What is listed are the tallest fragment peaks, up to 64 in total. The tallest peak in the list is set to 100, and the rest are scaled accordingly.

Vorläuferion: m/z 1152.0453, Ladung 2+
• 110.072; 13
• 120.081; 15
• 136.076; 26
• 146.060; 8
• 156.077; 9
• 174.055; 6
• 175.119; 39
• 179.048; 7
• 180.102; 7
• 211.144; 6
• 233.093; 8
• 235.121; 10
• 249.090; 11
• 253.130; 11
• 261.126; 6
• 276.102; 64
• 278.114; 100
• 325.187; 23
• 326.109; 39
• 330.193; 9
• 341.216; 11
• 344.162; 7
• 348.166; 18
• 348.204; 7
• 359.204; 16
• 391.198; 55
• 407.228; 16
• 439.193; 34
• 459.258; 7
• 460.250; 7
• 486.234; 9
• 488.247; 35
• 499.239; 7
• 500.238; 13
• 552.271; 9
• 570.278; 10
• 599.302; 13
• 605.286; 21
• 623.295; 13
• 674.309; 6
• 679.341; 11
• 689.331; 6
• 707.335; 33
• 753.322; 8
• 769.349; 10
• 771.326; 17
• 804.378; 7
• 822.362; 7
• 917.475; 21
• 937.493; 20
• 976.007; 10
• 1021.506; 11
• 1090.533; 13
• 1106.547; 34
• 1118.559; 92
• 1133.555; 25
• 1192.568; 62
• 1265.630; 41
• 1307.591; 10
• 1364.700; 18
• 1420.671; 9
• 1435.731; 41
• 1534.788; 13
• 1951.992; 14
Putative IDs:
- YNLLMTM[+15.9949]LDPETIEHPLPC[+57.0215]: 65%
- YNLLM[+15.9949]TMLDPETIEHPLPC[+57.0215]: 35%
Neutral mass: 2302.076 Da
Ion assignments (top candidate): y1 = 179.05 | y2 = 276.10 | y4 = 486.23 | y5 = 623.30 | y10 = 1192.57 | y11 = 1307.59 | y12 = 1420.67 | b2 = 278.11 | b3 = 391.20 | internal NLL = 341.22 | internal HPL = 348.20 | internal PETIE = 570.28 | internal PETIEH = 707.34 | Imm-H = 110.07 | Imm-Y = 136.08

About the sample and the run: Organisms in this study: Spodoptera frugiperda and Trichoplusia ni. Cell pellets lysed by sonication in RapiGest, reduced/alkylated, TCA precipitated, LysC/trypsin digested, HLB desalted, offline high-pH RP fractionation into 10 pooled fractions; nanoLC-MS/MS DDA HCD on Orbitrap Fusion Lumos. Conditions of this sample: strain: Sf21; material: cells; extract: tryptic peptides, high pH reversed-phase prefractionated; method: MaxQuant Andromeda peak list, HCD FTMS. Enzyme used for proteolysis: trypsin. Fragments with a clear isotope pattern were recalculated as singly charged ions.